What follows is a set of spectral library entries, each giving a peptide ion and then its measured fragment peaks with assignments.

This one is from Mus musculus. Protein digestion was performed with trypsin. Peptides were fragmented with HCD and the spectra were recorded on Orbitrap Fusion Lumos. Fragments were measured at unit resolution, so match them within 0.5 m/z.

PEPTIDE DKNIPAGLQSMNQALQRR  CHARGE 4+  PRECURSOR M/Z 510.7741
129.1  4270 | 136.1  2595
143.1  3213 | 147.0  3035
175.2  2732 "y1" | 187.2  2563
201.1  2454 | 226.2  1852 "b2-18"
242.2  1383 | 244.1  1333 "b2"
251.2  1716 | 260.2  1895
311.3  944 | 340.3  1312 "b3-18"
350.2  1423 | 359.2  1271
364.3  1131 | 391.4  951
405.3  1805 "b8^2" | 443.4  2629
444.3  1387 | 454.2  1589 "b4-17"
471.3  3323 "b4" | 472.3  1252 "b4 M+1"
517.3  1759 | 552.4  8604 "y9^2"
553.4  3042 | 599.0  1760
607.6  3833 "y10-18^2" | 608.5  3479
616.4  10000 "y10^2" | 617.5  4028
626.4  1462 "y5-17 or b12-18^2" | 696.4  3022 "b7"
701.5  4089 "y12^2" | 702.6  2002
719.3  756 | 727.5  775
737.0  1730 "y13^2" | 738.0  1669
805.5  976 | 806.5  703
809.4  723 "b8" | 835.4  692
850.5  845 | 868.6  785 "y7-17"
903.6  402 | 921.5  637
922.4  350 | 942.3  474
943.5  451 | 946.5  420
1001.7  276 | 1002.5  468
1014.7  276 | 1040.6  296
1057.5  373 | 1086.5  279 "y9-17"
1103.6  209 "y9" | 1115.6  260
1138.6  135 | 1140.7  198
1172.6  175 | 1174.6  156
1214.7  137 | 1227.8  121
1228.7  118
Match probability: 99%

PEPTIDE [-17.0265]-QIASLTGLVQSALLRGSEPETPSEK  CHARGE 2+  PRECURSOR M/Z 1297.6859
129.1  2909 "y1-18" | 130.2  2151
136.2  2598 | 141.1  1774
169.2  2079 | 183.1  6836
211.1  4112 | 215.2  1929
221.1  1732 | 231.1  2043
258.2  1914 | 270.2  3052
302.1  2196 | 312.2  3738
341.3  2582 | 365.2  2729 "b4-18"
369.2  2203 | 383.2  2462 "b4"
413.3  1851 | 428.3  1996
450.4  1817 | 460.2  10000 "y4"
461.3  4803 | 478.3  2190 "b5-18"
516.2  1839 | 534.4  2059
544.3  1797 "y5-17" | 552.2  2256
561.3  2830 "y5" | 581.3  1769
636.4  4339 "b7-18" | 637.3  1812
654.4  2255 "b7" | 682.3  1586
697.5  1660 | 698.3  1966
735.4  1276 | 755.5  1237
767.5  2248 "b8" | 770.4  1237 "y7-17"
787.5  6212 "y7" | 788.4  2810 "y7 M+1"
806.9  1536 | 846.5  1811
851.9  1714 | 856.4  1477
865.2  1926 "y16^2" | 880.2  1936
915.6  1263 | 927.7  1289
971.8  1304 | 991.4  1339
996.0  1242 | 999.7  1744 "y19^2"
1007.2  1610 | 1008.6  2014
1009.6  2049 | 1015.1  1714
1050.3  1706 "y20^2" | 1058.5  1558
1103.8  1509 | 1123.7  1884
1126.6  1486 | 1142.3  1383
1151.1  1933 | 1180.7  2231
1275.9  2113 | 1288.8  3354 "parent-18^2"
1289.7  5724 | 1299.8  2333
1308.6  1617 | 1326.5  1435
1327.5  1633 | 1330.6  1489
1331.9  1429 | 1378.9  1580 "b14"
1419.3  1598 | 1420.9  1572
1468.2  1704 | 1489.7  1391
1491.8  1444 | 1496.7  1911
1505.0  812 | 1510.7  866
1513.9  842 "y14" | 1537.9  951
1541.2  1390 | 1549.6  990
1600.9  1464 "y15" | 1601.8  1147 "y15 M+1"
1609.3  1399 | 1614.9  895
1680.5  1053 | 1729.0  2280 "y16"
1753.6  850 | 1808.0  2084 "b18"
1809.0  1666 "b18 M+1" | 1810.1  1548
1828.0  835 "y17" | 1829.1  718 "y17 M+1"
Match probability: 98%

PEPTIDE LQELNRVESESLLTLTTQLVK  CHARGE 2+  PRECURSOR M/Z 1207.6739
129.1  10000 | 130.1  5112
185.2  5776 | 187.1  6905
197.2  5084 | 199.1  5060
204.1  7296 | 211.2  5311
242.2  4991 "b2" | 244.2  4656
246.2  6501 "y2" | 272.1  4547
312.2  5302 | 313.3  3564
343.1  3794 "a3" | 359.3  4654 "y3"
369.4  4366 | 371.2  4963 "b3"
412.2  4261 | 415.4  3083
429.2  3522 | 444.3  3717
470.3  2988 "y4-17" | 471.3  3264
525.3  3571 | 527.4  3594
554.5  3041 | 581.5  2962
584.3  5400 | 589.3  3081
643.5  5237 | 649.5  3216
659.2  4219 | 689.4  8727 "y6"
690.5  4963 "y6 M+1" | 697.4  3336
700.0  4187 | 726.4  4052
742.5  3464 | 756.5  4517
798.1  8852 | 799.1  3539
801.4  3601 | 807.2  4419
826.9  3931 | 845.9  4257
854.5  5033 | 855.5  4438
903.7  4356 | 914.4  5804
955.3  5488 | 965.3  4963
973.9  4296 | 982.6  3699 "b8"
1022.6  3941 "y18^2" | 1028.6  5613
1064.1  4022 | 1071.2  4547
1076.4  3810 | 1085.9  4668
1114.5  4222 | 1140.6  4298
1165.6  4672 | 1186.5  6250
1198.8  9879 "parent-18^2" | 1199.6  9057
1200.5  5381 | 1204.3  6701
1210.1  4338 | 1237.3  3762
1305.4  3148 | 1307.4  4712
1337.4  3894 | 1372.5  3499
1398.8  3576 "b12" | 1400.0  4689
1401.2  2549 | 1444.9  2656
1447.7  2630 | 1455.9  2802
1466.5  2681 | 1470.5  3099
1505.8  3123 | 1511.7  5925 "b13"
1512.8  4319 "b13 M+1" | 1514.5  3199
1534.0  2382 | 1540.6  2614
1604.9  1170 | 1613.0  2981 "b14"
1614.1  2560 "b14 M+1" | 1693.4  1702
1698.0  1643 "a15" | 1720.8  1247
1726.0  2463 "b15" | 1726.9  2974 "b15 M+1"
1727.9  1944 | 1747.2  1346
1826.9  1355 "b16" | 1828.0  1415 "b16 M+1"
Match probability: 98%

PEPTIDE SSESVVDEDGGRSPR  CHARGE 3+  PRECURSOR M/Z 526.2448
129.0  2421 | 147.1  3330 "a2"
157.0  1995 "b2-18 or y1-18" | 175.1  3027 "y1"
185.0  1296 | 187.1  1299
200.1  637 | 217.0  1482
228.2  757 | 256.2  861
257.3  938 | 286.2  1731
315.4  6260 "y6^2" | 329.1  951
356.7  817 | 370.2  784
372.9  2280 "y7^2" | 384.3  851
407.0  1221 | 427.9  1231
437.5  3374 "y8^2" | 473.1  1221
494.6  3389 "y9^2 or b10-18^2" | 495.4  3914
508.6  1379 | 544.4  9287 "y10^2"
546.1  1215 | 594.3  5376
630.6  1554 | 637.6  10000 "y12^2"
638.4  3948 | 647.7  1595
681.0  2169 | 693.3  1199
700.7  651 | 702.1  3987 "y13^2 or b14^2"
703.0  2163 | 727.2  734
737.0  1472 | 745.6  1366 "y14^2"
801.5  440 | 817.3  270
822.4  276 | 838.1  359
858.0  407 | 864.4  242
916.4  404 | 930.4  385 "b9-18"
957.6  433 | 971.5  445
972.5  519 | 988.5  419 "y9"
1040.7  157 | 1044.5  511 "b11-18"
1048.5  244 | 1058.4  293
1066.6  234 | 1071.5  570
1117.6  124 | 1118.8  266
1132.0  146 | 1168.6  144
1213.6  138 | 1214.8  113
1248.5  170 | 1251.8  103
1253.4  141 | 1316.9  381
Match probability: 99%